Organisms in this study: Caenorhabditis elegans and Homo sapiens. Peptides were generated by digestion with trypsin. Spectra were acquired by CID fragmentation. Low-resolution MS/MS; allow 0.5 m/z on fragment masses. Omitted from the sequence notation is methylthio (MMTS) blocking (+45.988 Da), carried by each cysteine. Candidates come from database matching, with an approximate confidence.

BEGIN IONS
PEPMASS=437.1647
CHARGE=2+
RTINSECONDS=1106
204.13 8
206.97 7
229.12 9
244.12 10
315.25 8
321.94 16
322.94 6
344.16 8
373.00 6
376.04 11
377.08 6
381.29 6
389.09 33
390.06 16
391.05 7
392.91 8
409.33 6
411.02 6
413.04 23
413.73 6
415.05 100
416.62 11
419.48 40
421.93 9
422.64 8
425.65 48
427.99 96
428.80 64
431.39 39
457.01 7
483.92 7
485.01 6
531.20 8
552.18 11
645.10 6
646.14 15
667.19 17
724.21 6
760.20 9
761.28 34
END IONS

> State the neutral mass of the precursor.
Take the m/z, subtract 1.00728, multiply what remains by 2, and you get 872.315 Da.

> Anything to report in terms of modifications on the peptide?
No, nothing to report.

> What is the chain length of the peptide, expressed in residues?
It has 8 residues.

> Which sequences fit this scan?
CGDYGQGK
Confidence in the match: 0.99

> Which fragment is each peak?
204.13 -> y(2), 389.09 -> y(4), 552.18 -> y(5), 667.19 -> y(6), 724.21 -> y(7), 206.97 -> b(2), 321.94 -> b(3), 485.01 -> b(4), 457.01 -> a(4), 427.99 -> precursor-H2O++

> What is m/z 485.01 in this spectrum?
It is b(4) at m/z 485.01: the first 4 residues (CGDY), charge 1+.

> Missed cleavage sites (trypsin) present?
It has none.

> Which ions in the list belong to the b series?
b2, b3 and b4.

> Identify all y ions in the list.
y2, y4, y5, y6 and y7.